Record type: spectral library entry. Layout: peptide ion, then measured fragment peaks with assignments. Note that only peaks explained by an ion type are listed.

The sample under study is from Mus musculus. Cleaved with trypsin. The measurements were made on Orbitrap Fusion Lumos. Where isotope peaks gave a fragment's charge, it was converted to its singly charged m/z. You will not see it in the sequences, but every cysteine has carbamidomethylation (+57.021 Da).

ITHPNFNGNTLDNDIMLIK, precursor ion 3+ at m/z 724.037
187.144 113 y3(2+)
216.098 115 internal NT
260.196 107 y2
334.190 113 b3-18
352.200 129 b3
504.323 151 y4
617.406 122 y5
846.475 154 y7
881.433 214 b8
961.500 999 y8
995.469 303 b9
1074.579 114 y9
1078.510 114 b10-18
1079.497 126 b10-17
1096.521 225 b10
Confidence: 0.99